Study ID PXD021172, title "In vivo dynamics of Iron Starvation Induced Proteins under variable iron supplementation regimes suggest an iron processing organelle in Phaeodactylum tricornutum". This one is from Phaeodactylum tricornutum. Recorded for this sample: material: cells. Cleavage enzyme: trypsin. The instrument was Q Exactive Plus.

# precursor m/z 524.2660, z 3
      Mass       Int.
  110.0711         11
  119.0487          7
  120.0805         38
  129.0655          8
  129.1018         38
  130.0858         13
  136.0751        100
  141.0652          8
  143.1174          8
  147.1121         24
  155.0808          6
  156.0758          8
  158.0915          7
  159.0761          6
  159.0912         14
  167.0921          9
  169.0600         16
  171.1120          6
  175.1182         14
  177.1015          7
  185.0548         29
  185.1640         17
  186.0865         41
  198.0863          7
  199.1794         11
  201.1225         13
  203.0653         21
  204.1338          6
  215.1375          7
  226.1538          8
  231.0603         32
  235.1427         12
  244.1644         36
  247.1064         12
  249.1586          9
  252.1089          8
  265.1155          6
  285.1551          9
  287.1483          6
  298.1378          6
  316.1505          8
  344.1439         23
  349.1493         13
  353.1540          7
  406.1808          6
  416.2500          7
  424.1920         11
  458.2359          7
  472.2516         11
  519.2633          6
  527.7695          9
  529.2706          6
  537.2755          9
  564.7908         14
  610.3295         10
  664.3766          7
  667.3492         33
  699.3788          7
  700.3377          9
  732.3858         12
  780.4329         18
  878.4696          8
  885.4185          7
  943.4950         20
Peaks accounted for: 147.1121 [y1 +K], 244.1644 [y2 +P], 416.2500 [y4 +TA], 610.3295 [y5 +H[Carbamidomethyl]], 667.3492 [y6 +G], 780.4329 [y7 +I], 943.4950 [y8 +Y], 472.2516 [y8 2+], 564.7908 [y10 2+ +GQ], 231.0603 [b2 +DD], 344.1439 [b3 +L], 129.1018 [y1-H2O], 130.0858 [y1-NH3], 226.1538 [y2-H2O], 527.7695 [y9-NH3 2+], 203.0653 [a2], 316.1505 [a3], 143.1174 [int. IG-CO], 158.0915 [int. GQ-CO], 171.1120 [int. IG], 186.0865 [int. GQ], 252.1089 [int. GH[Carbamidomethyl]], 285.1551 [int. VGQ], 349.1493 [int. GQY], 353.1540 [int. GH[Carbamidomethyl]T], 424.1920 [int. GH[Carbamidomethyl]TA], 110.0711 [immonium H], 136.0751 [immonium Y]
Proposed sequence: DDLVGQYIGH[Carbamidomethyl]TAPK
Confidence in the match: fairly high, 90%
Molecular formula: C69H107N19O23
Calculated monoisotopic mass: 1569.7787 Da
Error: -1.6 ppm
Cleavages seen: 10 of 13
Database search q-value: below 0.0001
Protein: Rubisco expression protein (cbbX, A0A6B9XT36)
Protein positions: 103-116
Order not shown by the fragments: G5-Q6, T11-A12